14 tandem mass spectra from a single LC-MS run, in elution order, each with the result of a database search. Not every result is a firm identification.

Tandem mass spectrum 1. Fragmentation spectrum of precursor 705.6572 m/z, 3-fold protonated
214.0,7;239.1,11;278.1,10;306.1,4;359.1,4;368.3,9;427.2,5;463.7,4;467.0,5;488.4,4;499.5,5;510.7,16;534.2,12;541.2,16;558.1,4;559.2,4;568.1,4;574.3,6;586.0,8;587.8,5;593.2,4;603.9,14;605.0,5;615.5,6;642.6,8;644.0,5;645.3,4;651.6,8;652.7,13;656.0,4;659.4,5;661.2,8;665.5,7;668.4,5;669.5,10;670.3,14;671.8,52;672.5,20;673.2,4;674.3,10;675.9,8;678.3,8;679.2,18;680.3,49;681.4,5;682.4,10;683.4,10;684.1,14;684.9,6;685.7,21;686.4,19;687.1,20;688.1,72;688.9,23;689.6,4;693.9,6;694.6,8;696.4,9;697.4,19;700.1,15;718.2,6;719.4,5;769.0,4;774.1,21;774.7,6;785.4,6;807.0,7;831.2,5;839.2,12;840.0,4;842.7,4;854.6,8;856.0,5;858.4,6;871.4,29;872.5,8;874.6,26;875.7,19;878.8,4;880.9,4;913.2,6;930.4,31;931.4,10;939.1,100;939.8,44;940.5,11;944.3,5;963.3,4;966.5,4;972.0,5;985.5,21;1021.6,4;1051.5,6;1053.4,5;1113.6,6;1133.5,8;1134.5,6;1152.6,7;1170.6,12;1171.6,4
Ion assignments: nothing assigned
Leading candidate: unassigned

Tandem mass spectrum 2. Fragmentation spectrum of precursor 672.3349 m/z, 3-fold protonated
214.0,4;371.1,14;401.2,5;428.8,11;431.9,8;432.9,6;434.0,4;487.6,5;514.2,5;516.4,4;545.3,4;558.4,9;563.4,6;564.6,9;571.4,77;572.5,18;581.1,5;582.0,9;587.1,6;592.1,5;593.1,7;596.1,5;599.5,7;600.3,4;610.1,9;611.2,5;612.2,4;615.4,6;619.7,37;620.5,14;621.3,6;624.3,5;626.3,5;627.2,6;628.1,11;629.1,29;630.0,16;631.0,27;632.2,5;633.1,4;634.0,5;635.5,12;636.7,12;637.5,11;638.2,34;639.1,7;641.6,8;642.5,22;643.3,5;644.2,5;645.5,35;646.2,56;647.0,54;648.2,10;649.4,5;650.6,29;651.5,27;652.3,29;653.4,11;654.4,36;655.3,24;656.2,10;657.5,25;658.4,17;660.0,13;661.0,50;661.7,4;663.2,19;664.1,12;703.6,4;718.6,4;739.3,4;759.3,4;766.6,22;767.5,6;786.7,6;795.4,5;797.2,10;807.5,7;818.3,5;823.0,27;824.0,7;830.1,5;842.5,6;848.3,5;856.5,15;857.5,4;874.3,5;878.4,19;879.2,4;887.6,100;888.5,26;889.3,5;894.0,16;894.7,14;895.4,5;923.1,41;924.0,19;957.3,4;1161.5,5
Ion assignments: 401.2 (y(3)), 516.4 (y(4)), 571.4 (y(9)(2+)), 629.1 (y(10)(2+)), 766.6 (y(12)(2+)), 823.0 (y(13)(2+)), 887.6 (y(14)(2+)), 923.1 (y(15)(2+)), 371.1 (b(3)), 759.3 (b(6)), 874.3 (b(7)), 626.3 (b(5)-H2O)
Leading candidate: [Carbamidomethyl]-IAELC[Carbamidomethyl]DDPKERDDILR
P(correct): 85%
Precursor mass error: +1.9 ppm
Residues whose order the peaks leave open: C5-D6, P8-D12, I14-R16

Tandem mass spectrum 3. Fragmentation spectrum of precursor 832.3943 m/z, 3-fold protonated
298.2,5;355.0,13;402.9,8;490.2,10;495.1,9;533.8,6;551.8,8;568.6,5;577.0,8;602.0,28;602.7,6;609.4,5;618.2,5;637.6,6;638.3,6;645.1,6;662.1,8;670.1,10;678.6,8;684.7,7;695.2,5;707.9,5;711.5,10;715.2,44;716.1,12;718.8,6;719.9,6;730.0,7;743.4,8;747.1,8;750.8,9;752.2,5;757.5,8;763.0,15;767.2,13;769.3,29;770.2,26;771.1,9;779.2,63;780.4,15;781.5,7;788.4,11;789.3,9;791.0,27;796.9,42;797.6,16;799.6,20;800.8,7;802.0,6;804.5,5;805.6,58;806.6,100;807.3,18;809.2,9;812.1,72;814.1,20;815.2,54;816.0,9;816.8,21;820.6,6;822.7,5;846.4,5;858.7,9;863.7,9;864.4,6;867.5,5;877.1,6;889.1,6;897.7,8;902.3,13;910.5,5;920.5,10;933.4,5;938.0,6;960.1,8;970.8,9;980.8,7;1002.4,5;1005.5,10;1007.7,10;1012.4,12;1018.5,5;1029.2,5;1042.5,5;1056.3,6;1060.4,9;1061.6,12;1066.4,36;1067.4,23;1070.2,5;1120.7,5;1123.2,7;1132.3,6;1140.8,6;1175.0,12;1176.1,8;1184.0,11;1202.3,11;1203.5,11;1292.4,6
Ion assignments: 490.2 (y(4)), 804.5 (y(6)), 602.0 (y(10)(2+)), 715.2 (y(12)(2+)), 779.2 (y(13)(2+)), 815.2 (y(14)(2+)), 863.7 (y(15)(2+)), 1012.4 (y(18)(2+)), 769.3 (b(7)), 1066.4 (b(10)), 1292.4 (b(12)), 1060.4 (b(19)(2+)), 1175.0 (b(21)(2+)), 920.5 (b(9)-NH3), 1067.4 (b(10) 13C)
Leading candidate: RGEEPAEPAEPEPTEAWKDLDK isolated at M+1
P(correct): 40%
Alternative assignments: R[Deamidated]GEEPAEPAEPEPTEAWKDLDK, probability 35%
Either deamidation, or the instrument picked a heavier isotope.

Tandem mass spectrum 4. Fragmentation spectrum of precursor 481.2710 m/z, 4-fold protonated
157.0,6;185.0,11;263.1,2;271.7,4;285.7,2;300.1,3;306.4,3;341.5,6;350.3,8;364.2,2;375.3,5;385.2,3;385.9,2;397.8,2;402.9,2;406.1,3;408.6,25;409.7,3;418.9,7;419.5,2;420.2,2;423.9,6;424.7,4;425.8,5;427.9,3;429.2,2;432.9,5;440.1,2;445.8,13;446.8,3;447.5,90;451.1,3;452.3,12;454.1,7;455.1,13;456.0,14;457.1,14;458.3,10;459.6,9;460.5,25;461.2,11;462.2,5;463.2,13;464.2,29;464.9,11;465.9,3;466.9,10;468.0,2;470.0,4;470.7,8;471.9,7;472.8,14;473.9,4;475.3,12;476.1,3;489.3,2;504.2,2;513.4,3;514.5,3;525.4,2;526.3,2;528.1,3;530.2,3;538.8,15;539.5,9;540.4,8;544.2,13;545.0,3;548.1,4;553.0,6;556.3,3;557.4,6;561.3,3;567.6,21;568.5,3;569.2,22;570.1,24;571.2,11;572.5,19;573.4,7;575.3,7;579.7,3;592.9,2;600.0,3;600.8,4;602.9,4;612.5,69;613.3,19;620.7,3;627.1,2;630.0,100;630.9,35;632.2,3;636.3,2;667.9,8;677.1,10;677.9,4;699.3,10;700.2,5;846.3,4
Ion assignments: 385.2 (y(3)), 538.8 (y(9)(2+)), 408.6 (y(10)(3+)), 677.1 (y(11)(2+)), 457.1 (b(3)), 570.1 (b(4)), 699.3 (b(5)), 350.3 (b(5)(2+)), 846.3 (b(6)), 470.7 (b(11)(3+)), 612.5 (y(10)(2+) or y(5)), 571.2 (b(4) 13C), 700.2 (b(5) 13C)
Leading candidate: [Carbamidomethyl]-RENLEFIDVHVKLPR
P(correct): 65%
Alternative assignments: RE[Carbamidomethyl]NLEFIDVHVKLPR, probability 10%
The fragments leave the site open.

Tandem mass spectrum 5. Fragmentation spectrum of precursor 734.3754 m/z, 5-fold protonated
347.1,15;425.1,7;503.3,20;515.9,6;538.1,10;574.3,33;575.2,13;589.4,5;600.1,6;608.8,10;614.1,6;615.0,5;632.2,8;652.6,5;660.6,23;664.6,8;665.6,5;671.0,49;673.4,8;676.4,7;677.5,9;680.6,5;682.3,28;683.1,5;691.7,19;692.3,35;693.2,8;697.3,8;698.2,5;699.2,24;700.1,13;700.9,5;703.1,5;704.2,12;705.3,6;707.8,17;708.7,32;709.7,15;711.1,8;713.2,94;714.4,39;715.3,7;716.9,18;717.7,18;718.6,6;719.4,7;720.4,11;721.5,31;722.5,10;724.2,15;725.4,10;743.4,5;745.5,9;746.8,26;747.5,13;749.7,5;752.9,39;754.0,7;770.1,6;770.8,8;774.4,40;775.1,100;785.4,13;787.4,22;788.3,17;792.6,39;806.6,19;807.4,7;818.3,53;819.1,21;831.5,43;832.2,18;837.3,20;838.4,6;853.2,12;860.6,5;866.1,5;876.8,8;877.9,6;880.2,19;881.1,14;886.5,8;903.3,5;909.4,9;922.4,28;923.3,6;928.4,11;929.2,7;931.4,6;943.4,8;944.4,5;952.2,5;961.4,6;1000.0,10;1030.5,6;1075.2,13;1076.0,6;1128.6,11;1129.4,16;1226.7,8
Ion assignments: 347.1 (y(3)), 503.3 (y(5)), 574.3 (y(6)), 673.4 (y(7)), 787.4 (y(8)), 886.5 (y(9)), 943.4 (y(10)), 1030.5 (y(11)), 608.8 (y(12)(2+)), 708.7 (y(21)(3+)), 837.3 (b(15)(2+)), 1128.6 (b(21)(2+)), 752.9 (b(21)(3+)), 1226.7 (b(23)(2+)), 818.3 (b(23)(3+)), 928.4 (b(26)(3+)), 575.2 (y(6) 13C), 944.4 (y(10) 13C)
Leading candidate: [Carbamidomethyl]-LGVHALSC[Carbamidomethyl]HGWVLGEHGDSSVPVWSGVNVAGVSLK
P(correct): 25%
Alternative assignments: LGVHALSC[Carbamidomethyl]H[Carbamidomethyl]GWVLGEHGDSSVPVWSGVNVAGVSLK, probability 20%; LGVH[Carbamidomethyl]ALSC[Carbamidomethyl]HGWVLGEHGDSSVPVWSGVNVAGVSLK, probability 10%; LGVHALSC[Carbamidomethyl]HGWVLGE[Carbamidomethyl]HGDSSVPVWSGVNVAGVSLK, probability 10%
The fragments leave the site open.

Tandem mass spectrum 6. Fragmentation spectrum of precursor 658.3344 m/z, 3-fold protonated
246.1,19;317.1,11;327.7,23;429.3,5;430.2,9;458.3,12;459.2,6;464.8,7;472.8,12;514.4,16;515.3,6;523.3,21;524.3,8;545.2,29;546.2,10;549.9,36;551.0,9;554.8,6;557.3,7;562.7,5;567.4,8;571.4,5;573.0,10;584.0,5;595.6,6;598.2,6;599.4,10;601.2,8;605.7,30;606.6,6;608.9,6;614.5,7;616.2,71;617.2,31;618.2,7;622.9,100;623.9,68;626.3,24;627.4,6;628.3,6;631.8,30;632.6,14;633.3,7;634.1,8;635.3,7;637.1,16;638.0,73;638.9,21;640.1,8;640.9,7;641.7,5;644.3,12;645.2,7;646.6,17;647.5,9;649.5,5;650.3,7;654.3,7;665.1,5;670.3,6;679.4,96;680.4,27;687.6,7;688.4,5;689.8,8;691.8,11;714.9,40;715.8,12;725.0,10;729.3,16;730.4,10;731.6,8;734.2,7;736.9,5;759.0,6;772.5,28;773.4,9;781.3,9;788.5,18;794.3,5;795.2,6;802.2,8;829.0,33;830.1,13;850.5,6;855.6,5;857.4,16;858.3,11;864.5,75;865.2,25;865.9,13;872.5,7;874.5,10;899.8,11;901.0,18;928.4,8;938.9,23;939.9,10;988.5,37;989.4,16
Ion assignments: 246.1 (y(2)), 317.1 (y(3)), 430.2 (y(4)), 545.2 (y(5)), 616.2 (y(6)), 729.3 (y(7)), 857.4 (y(8)), 429.3 (y(8)(2+)), 928.4 (y(9)), 464.8 (y(9)(2+)), 472.8 (b(7)(2+)), 523.3 (b(8)(2+)), 622.9 (b(10)(2+)), 679.4 (b(11)(2+)), 714.9 (b(12)(2+)), 772.5 (b(13)(2+)), 829.0 (b(14)(2+)), 864.5 (b(15)(2+)), 899.8 (b(16)(2+)), 598.2 (y(6)-H2O), 549.9 (b(9)-H2O(2+)), 546.2 (y(5) 13C), 617.2 (y(6) 13C), 730.4 (y(7) 13C), 858.3 (y(8) 13C)
Leading candidate: [Carbamidomethyl]-C[Carbamidomethyl]DRVDQLTAQLADLAAR
P(correct): 65%
Alternative assignments: C[Carbamidomethyl]DRVD[Carbamidomethyl]QLTAQLADLAAR, probability 5%
The fragments leave the site open.

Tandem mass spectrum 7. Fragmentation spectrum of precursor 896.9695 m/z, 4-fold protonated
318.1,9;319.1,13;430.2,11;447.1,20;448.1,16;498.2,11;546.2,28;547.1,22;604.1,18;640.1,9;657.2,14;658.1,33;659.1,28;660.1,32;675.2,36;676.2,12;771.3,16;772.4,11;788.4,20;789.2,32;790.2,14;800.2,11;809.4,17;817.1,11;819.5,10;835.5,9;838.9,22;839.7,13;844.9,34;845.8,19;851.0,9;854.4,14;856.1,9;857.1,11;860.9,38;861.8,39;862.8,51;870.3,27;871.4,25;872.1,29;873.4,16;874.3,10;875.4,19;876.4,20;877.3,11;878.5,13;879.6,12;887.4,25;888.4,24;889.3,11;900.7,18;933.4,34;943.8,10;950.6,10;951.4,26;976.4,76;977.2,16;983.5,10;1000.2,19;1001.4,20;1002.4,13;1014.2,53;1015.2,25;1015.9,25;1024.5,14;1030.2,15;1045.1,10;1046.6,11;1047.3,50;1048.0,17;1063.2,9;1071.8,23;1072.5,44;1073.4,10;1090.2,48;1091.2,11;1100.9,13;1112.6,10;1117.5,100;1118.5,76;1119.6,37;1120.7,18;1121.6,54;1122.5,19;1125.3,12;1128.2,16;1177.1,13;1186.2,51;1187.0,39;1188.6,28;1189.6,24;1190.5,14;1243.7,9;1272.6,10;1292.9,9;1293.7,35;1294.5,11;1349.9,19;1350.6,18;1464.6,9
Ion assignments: 318.1 (y(3)), 447.1 (y(4)), 546.2 (y(5)), 788.4 (y(7)), 887.4 (y(8)), 1072.5 (y(20)(2+)), 498.2 (b(4)), 857.1 (b(16)(2+)), 1128.2 (b(21)(2+)), 1292.9 (b(24)(2+)), 430.2 (y(4)-NH3), 983.5 (y(9)-NH3 or a(9))
Leading candidate: LVWVPSSKNGFEPASLKEEVGEEAIVELVENGK isolated at M+1
P(correct): 60%
Alternative assignments: LVWVPSSKNGFEPASLKEEVGEEAIVELVEN[Deamidated]GK, probability 20%; LVWVPSDKSGFEPASLKEEVGEEAIVELVENGK, probability 15%

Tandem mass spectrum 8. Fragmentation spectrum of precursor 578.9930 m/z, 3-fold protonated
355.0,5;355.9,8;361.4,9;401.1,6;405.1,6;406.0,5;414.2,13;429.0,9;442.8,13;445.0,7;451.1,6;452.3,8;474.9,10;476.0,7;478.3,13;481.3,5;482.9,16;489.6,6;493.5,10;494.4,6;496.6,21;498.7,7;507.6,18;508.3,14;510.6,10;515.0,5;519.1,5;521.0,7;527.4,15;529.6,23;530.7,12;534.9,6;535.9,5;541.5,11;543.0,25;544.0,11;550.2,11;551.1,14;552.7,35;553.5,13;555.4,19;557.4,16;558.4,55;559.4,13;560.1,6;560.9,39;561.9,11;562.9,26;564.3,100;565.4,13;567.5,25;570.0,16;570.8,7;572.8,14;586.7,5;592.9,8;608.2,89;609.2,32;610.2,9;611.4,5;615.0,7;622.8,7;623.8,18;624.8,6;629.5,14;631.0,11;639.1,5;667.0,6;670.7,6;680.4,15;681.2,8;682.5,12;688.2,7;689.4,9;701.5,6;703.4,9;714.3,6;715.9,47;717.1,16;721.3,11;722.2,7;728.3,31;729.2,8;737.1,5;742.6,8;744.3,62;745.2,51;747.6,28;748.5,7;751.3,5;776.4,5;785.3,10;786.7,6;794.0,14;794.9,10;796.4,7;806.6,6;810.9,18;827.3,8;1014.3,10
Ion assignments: 551.1 (y(5)), 608.2 (y(6)), 721.3 (y(7)), 361.4 (y(7)(2+)), 747.6 (y(14)(2+)), 564.3 (b(10)(2+)), 592.9 (b(11)(2+)), 703.4 (y(7)-H2O), 609.2 (y(6) 13C)
Leading candidate: [Carbamidomethyl]-ALTDKVTDLLGGLFSK
P(correct): 60%

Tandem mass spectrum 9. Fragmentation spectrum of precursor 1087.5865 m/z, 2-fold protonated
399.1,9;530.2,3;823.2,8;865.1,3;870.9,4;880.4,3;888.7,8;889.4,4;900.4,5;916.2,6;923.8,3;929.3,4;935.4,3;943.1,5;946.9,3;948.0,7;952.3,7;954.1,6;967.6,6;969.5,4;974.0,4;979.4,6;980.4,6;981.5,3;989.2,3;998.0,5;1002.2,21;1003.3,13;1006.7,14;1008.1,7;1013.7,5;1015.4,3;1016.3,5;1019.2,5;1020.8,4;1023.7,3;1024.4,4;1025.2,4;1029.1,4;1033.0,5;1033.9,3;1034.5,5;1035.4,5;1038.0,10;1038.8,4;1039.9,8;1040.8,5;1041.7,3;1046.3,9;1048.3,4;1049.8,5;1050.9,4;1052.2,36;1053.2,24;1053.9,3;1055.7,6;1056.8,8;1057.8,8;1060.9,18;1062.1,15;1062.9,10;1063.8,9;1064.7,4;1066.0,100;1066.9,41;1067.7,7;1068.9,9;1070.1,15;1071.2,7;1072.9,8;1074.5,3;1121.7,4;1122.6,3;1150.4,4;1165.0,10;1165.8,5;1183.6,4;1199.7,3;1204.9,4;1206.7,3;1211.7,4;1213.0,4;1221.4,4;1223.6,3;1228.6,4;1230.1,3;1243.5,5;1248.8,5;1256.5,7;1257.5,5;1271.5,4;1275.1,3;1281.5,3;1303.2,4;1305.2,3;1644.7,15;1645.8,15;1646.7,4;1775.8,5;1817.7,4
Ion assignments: nothing assigned
Leading candidate: no reliable match

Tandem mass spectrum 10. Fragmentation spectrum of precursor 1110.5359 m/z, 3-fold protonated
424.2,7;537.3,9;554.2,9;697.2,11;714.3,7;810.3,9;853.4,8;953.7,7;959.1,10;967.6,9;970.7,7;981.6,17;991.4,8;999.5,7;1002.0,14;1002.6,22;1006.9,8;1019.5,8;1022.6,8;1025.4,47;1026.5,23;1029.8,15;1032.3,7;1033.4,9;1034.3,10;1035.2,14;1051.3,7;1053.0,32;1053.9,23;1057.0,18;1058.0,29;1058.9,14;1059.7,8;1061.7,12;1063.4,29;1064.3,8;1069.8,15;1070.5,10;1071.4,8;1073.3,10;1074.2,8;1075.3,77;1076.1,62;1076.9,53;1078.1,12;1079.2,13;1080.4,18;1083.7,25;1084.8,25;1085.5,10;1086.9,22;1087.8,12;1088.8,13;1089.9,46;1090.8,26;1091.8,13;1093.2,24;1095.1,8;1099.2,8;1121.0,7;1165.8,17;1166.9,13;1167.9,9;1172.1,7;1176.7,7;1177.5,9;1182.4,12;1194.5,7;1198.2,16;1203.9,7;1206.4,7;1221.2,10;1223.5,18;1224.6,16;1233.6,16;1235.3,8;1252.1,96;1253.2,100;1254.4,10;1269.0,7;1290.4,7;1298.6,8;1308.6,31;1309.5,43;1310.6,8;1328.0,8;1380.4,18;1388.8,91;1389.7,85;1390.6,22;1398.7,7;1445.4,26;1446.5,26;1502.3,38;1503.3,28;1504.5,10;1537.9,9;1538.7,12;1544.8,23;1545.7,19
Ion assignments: nothing assigned
Leading candidate: unknown

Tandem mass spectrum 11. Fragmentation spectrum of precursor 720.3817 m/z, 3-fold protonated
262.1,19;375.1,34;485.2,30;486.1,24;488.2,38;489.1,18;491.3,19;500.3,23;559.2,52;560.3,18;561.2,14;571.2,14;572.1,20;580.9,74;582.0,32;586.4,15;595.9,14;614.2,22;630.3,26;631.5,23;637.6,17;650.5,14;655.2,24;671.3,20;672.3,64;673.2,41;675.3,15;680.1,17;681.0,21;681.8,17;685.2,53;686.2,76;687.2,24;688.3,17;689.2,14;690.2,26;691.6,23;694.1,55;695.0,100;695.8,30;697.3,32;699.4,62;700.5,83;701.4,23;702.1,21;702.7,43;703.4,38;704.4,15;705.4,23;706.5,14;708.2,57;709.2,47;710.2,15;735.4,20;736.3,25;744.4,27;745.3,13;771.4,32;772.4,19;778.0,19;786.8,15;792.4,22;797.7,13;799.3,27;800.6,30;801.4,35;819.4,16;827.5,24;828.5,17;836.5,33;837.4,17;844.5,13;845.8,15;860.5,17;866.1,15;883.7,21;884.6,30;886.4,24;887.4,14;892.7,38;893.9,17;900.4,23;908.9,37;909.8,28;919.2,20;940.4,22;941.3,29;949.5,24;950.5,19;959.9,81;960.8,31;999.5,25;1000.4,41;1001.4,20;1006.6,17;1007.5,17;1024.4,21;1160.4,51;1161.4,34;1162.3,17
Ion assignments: nothing assigned
Leading candidate: unassigned

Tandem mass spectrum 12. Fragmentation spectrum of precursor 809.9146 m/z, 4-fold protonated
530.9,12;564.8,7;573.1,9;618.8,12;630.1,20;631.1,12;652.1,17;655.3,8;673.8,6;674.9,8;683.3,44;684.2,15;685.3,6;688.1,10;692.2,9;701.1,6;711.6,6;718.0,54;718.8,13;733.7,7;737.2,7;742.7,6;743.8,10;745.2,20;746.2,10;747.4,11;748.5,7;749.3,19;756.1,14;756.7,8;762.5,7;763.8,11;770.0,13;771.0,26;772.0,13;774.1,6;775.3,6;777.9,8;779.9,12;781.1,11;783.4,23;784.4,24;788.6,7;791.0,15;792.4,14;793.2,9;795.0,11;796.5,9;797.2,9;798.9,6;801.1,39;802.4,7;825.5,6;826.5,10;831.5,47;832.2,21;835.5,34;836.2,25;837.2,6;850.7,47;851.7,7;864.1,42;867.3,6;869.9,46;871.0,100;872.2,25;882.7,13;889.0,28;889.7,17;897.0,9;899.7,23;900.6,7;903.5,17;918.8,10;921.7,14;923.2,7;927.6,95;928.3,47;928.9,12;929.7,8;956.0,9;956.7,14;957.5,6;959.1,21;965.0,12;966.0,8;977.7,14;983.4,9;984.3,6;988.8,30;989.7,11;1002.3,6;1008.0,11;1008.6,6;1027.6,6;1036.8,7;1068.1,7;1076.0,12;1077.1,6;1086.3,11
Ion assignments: nothing assigned
Leading candidate: none found

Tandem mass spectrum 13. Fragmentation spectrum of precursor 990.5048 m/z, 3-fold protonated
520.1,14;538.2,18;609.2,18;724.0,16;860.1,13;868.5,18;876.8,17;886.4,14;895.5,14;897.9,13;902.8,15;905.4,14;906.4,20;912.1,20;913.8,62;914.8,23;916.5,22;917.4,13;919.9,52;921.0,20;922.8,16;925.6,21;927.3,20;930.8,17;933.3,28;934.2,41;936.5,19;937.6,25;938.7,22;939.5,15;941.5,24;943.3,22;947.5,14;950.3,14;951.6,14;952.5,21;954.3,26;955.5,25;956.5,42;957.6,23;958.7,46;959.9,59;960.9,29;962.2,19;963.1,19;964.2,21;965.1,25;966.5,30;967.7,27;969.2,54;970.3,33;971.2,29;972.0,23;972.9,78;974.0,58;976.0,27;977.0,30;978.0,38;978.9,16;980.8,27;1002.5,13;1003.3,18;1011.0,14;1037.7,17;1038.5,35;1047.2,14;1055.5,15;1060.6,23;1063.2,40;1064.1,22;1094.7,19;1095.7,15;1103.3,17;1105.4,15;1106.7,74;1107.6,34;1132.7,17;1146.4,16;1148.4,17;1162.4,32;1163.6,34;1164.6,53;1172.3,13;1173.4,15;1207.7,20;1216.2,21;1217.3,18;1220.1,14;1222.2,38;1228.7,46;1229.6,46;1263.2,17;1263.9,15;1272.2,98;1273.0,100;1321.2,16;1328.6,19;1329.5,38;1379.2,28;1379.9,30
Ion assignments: 538.2 (y(4)), 609.2 (y(5)), 868.5 (y(15)(2+)), 933.3 (y(16)(2+)), 1063.2 (y(18)(2+)), 1106.7 (y(19)(2+)), 1228.7 (y(21)(2+)), 1272.2 (y(22)(2+)), 1328.6 (y(23)(2+)), 1379.2 (y(24)(2+)), 919.9 (y(24)(3+)), 1105.4 (b(10))
Leading candidate: VLTLSEDSPYETLH[Carbamidomethyl]SFISNAVAPFFK
P(correct): 60%

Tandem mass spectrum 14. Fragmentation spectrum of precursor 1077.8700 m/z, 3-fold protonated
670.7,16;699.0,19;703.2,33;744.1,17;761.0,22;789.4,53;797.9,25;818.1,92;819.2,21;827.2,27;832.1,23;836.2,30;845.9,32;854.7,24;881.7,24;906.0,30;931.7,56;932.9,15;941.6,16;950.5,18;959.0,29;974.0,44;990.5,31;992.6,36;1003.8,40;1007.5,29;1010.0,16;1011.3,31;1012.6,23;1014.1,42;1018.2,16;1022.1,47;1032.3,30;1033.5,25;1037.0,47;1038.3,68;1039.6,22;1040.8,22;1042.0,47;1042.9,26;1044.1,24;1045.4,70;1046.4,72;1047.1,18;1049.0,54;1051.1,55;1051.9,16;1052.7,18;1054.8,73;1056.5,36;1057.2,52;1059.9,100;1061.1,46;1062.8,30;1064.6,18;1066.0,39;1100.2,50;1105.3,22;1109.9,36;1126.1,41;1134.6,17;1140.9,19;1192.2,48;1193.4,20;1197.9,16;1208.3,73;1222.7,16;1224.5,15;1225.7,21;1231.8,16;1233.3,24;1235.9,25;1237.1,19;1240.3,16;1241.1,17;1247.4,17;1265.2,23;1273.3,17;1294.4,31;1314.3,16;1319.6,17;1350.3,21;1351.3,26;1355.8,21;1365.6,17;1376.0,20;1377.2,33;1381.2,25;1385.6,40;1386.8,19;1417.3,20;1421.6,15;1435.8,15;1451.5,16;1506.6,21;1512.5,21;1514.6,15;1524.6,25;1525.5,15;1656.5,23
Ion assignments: 703.2 (y(5)), 818.1 (y(6)), 1045.4 (y(8)), 1192.2 (y(9)), 1350.3 (y(11)), 1524.6 (y(13)), 1224.5 (b(11)), 797.9 (b(14)(2+)), 941.6 (b(17)(2+)), 1265.2 (b(23)(2+)), 1385.6 (b(25)(2+)), 1506.6 (y(13)-H2O), 1525.5 (y(13) 13C)
Leading candidate: EDPLKDLNDLAQELISSGTFNIDQIEE[Carbamidomethyl]K
P(correct): 20%
Alternative assignments: EDPLKDLNDLAQELISSGTFNIDQIE[Carbamidomethyl]EK, probability 20%
The fragments leave the site open.

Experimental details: Enzyme: trypsin. Fragmentation used: CID. Expect fragment mass errors of up to 0.5 m/z.